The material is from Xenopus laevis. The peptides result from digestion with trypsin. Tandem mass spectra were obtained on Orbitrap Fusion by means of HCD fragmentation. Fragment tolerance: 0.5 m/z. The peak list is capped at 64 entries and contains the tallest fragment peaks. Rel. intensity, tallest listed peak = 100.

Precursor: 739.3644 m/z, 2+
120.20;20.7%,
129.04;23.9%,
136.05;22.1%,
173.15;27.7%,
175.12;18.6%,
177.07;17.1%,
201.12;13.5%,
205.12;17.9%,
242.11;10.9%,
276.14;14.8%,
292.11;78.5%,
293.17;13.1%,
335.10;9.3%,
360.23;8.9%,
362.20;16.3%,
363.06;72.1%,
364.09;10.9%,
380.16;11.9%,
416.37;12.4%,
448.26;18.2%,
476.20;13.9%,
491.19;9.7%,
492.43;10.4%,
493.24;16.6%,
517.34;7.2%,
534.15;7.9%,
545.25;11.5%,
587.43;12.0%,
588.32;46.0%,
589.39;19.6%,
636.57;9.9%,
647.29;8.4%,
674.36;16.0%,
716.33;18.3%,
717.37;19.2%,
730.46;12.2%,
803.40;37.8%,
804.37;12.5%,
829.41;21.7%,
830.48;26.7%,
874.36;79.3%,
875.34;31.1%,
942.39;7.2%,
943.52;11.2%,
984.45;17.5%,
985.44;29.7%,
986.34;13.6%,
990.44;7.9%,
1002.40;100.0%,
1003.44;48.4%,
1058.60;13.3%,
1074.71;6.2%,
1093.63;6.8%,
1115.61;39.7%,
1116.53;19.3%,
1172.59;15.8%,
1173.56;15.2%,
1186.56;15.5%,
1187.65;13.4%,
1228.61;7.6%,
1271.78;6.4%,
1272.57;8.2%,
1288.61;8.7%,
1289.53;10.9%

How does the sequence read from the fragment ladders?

From precursor m/z 739.3644 and charge 2+, the neutral mass comes to 1476.714 Da.

Reading from the C-terminal end, the y series starts at water plus a proton (19.018):
y1 175.12: +156.10 = R
y3 416.37: +241.25 = maybe K/Q + L/I; order not shown
y4 545.25: +128.88 = E
y5 674.36: +129.11 = E
y6 803.40: +129.04 = E
y7 874.36: +70.96 = A
y8 1002.40: +128.04 = K/Q
y9 1115.61: +113.21 = L/I
y10 1186.56: +70.95 = A
Gap from the last y ion to MH+: 291.16 = maybe K/Q + Y; order not shown

Beginning at a proton (1.007), read the b ions from the N-terminus:
b? 292.11: +291.10 = maybe K/Q + Y; order not shown
b? 363.06: +70.95 = A
b? 476.20: +113.14 = L/I

Partial sequence: (291.10 Da)AL(K/Q)AEEE(241.25 Da)R. Read L as L or I.

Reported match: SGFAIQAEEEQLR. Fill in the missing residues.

SGF accounts for the 291.10 gap (calc. 291.122).
QL accounts for the 241.25 gap (calc. 241.143).
Total: 1476.721 Da calculated, 1476.714 Da from the precursor.

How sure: secure
Interpreted peaks: 175.12 [y1] | 416.37 [y3] | 545.25 [y4] | 674.36 [y5] | 803.40 [y6] | 874.36 [y7] | 1002.40 [y8] | 1115.61 [y9] | 1186.56 [y10] | 292.11 [b3] | 363.06 [b4] | 476.20 [b5] | 984.45 [y8-H2O] | 985.44 [y8-NH3] | 1172.59 [b11-H2O] | 335.10 [a4] | 448.26 [a5] | 730.46 [prec-H2O^2+] | 120.20 [imm F] | 364.09 [b4 isotope] | 875.34 [y7 isotope] | 986.34 [y8-NH3 isotope] | 1003.44 [y8 isotope] | 1116.53 [y9 isotope] | 1187.65 [y10 isotope]